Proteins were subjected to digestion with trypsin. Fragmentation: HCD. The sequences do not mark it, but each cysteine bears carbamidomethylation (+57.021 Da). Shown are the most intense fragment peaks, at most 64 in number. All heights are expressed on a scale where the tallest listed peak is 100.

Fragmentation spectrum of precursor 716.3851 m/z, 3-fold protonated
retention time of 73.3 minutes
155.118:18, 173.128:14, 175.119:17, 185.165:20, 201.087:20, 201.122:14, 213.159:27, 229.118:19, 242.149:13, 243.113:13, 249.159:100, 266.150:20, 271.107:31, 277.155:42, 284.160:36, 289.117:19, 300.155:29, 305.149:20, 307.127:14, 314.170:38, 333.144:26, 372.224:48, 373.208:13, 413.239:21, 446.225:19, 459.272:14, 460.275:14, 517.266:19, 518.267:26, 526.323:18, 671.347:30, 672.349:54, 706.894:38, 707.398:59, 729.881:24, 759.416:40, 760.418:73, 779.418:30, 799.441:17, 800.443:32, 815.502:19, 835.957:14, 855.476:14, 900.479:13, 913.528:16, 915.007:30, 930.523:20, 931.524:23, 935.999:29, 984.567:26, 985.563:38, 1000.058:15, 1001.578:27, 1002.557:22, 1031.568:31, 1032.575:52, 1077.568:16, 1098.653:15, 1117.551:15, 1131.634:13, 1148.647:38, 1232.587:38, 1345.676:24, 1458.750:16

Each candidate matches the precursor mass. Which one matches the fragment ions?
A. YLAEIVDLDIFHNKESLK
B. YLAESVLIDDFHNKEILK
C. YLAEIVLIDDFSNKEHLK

Chosen: C (YLAEIVLIDDFSNKEHLK).

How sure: 99%
Peak labels: a2 (249.159), b2 (277.155), internal LAE (314.170), internal AEIV (413.239), y12(2+) (729.881), y13(2+) (779.418), y14(2+) (835.957), y7 (855.476), y15(2+) (900.479), y16(2+) (935.999), y9 (1117.551), y10 (1232.587), y11 (1345.676), y12 (1458.750)